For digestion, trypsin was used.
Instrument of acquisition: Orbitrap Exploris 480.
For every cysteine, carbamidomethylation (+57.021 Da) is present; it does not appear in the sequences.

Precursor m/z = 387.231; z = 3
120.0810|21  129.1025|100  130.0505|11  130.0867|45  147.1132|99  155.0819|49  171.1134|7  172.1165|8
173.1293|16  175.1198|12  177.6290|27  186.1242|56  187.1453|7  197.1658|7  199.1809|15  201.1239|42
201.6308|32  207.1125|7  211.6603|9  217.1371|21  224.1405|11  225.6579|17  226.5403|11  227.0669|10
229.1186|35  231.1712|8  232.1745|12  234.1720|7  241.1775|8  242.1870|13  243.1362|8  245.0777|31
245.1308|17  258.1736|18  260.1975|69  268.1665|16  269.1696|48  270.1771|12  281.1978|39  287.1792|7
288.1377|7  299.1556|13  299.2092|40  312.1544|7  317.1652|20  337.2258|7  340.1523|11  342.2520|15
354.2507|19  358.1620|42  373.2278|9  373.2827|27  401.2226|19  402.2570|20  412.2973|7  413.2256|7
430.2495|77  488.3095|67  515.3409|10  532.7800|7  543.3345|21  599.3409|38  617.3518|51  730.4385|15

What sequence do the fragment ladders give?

The 3+ precursor at m/z 387.231 corresponds to a neutral mass of 1158.671 Da.

With water plus a proton (19.018) as the starting point, the y ladder from the C-terminus reads:
y1 147.1132: +128.0954 = K
y2 260.1975: +113.0843 = L/I
y3 373.2827: +113.0852 = L/I
y4 488.3095: +115.0268 = D
y5 617.3518: +129.0423 = E
y6 730.4385: +113.0867 = L/I
End of the y ladder to MH+: 429.24 = a gap that this step does not resolve

Stepping through the b ions from the N-terminus, beginning from a proton (1.007):
b2 186.1242: +185.1169 = a gap consistent with G + K
b3 299.2092: +113.0850 = L/I
b4 430.2495: +131.0403 = M
b5 543.3345: +113.0850 = L/I

These singly charged ions give only part of the sequence: {185.1169}LMLEDLLK. Mass does not tell L from I, so L stands for either.

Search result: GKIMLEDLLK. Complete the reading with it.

The gap of 185.1169 is GK, calculated 185.116.
The peptide's calculated mass is 1158.668 Da.

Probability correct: 99%
Annotation: 147.1132 = y1, 260.1975 = y2, 373.2827 = y3, 187.1453 = y3(2+), 488.3095 = y4, 617.3518 = y5, 730.4385 = y6, 186.1242 = b2, 299.2092 = b3, 430.2495 = b4, 543.3345 = b5, 129.1025 = y1-H2O, 130.0867 = y1-NH3, 242.1870 = y2-H2O, 599.3409 = y5-H2O, 281.1978 = b3-H2O, 413.2256 = b4-NH3, 207.1125 = b4-NH3(2+), 402.2570 = a4, 515.3409 = a5, 201.1239 = DL-CO internal, 217.1371 = IM-CO internal, 227.0669 = ED-H2O internal, 229.1186 = DL internal, 243.1362 = LE internal, 245.0777 = ED internal, 245.1308 = IM internal, 340.1523 = LED-H2O internal, 358.1620 = LED internal, 373.2278 = KIM internal